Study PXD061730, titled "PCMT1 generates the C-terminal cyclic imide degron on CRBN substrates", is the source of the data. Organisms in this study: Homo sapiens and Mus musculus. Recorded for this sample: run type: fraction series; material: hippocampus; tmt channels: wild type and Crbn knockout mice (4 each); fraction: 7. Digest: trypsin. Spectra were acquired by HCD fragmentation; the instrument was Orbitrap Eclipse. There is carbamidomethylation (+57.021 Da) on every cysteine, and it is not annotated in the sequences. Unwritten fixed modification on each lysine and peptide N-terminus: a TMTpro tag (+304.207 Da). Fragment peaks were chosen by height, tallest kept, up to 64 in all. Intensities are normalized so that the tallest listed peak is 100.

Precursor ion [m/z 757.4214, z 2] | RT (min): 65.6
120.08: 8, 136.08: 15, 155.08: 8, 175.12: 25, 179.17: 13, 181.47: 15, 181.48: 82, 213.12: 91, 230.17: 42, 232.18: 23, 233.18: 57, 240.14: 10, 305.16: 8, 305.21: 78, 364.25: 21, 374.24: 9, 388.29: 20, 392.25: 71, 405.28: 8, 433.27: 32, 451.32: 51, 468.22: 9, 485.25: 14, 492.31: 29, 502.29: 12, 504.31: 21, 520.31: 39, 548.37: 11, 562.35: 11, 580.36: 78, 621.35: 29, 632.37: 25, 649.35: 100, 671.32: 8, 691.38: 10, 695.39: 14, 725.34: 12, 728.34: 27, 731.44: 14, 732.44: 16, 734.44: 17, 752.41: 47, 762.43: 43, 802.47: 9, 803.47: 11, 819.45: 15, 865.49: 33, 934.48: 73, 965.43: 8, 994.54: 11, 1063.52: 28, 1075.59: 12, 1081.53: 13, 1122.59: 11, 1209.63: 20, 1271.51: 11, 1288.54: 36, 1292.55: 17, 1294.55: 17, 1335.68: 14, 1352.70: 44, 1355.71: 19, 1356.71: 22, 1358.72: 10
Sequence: SQELGDEK
Estimated confidence: 0.99
Elemental formula: C52[13C]14H110N12[15N]4O23; Mass error: +0.1 ppm; Backbone bonds with an ion: 7 of 7; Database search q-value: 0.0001; Precursor neutral mass: 1512.828 Da; Stretches of unproven order: none
Peak identities:
cleaved tag: 305.21
a1: 364.25
b1: 392.25
y1: 451.32
a2: 492.31
b2-H2O: 502.29
b2: 520.31
y2-H2O: 562.35
y2: 580.36
a3: 621.35
b3: 649.35
y3: 695.39
a4: 734.44
y4: 752.41
b4: 762.43
b5: 819.45
y5: 865.49
b6: 934.48
y6: 994.54
b7: 1063.52
y7: 1122.59